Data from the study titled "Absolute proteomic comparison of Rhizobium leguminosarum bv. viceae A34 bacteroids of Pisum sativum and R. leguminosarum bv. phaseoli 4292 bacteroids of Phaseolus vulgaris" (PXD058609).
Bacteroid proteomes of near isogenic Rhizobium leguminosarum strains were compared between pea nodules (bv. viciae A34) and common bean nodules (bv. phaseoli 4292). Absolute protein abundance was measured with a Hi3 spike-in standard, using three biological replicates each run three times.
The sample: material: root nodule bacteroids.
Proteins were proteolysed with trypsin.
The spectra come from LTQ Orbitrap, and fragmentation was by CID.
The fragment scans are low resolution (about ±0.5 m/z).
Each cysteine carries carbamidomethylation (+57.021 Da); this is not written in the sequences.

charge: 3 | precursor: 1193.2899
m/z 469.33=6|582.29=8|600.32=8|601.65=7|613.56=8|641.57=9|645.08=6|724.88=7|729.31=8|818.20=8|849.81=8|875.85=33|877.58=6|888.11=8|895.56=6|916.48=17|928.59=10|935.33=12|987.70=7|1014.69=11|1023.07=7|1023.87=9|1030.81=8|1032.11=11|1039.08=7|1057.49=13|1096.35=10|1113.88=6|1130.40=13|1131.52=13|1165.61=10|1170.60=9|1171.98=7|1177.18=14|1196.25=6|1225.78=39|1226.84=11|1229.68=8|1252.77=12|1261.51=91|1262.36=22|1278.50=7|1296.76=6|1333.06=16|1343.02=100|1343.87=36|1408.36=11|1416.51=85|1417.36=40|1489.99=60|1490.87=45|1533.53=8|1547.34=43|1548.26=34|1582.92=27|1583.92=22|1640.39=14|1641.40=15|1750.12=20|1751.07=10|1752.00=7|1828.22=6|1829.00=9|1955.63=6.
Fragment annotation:
916.48 → y(10)
1225.78 → y(13) +PVL
1750.12 → y(18)
875.85 → y(18)^2
987.70 → y(20)^2 +SH
1023.07 → y(21)^2 +A
1261.51 → y(25)^2
1343.02 → y(26)^2 +Y
895.56 → y(26)^3
1416.51 → y(27)^2 +F
1489.99 → y(28)^2 +F
1547.34 → y(29)^2 +D
1032.11 → y(29)^3
1582.92 → y(30)^2 +A
1640.39 → y(31)^2 +D
600.32 → b(6)
1057.49 → b(9) +FFY
1533.53 → b(13)
1829.00 → b(16) +ASH
1177.18 → b(21)^2
818.20 → y(17)-H2O^2
935.33 → y(19)-H2O^2
582.29 → b(6)-H2O
729.31 → b(7)-H2O
877.58 → b(8)-NH3
1170.60 → b(10)-H2O
1226.84 → y(13) iso1
1751.07 → y(18) iso1
Best hit: LGQDADFFYMPTFASHPELGKPVLGAGTLVSIAK
Estimated probability: 0.90
Molecular formula: C166H253N39O47S
Share of listed intensity explained: 60%
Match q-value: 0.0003
Observed mass: 3576.848 Da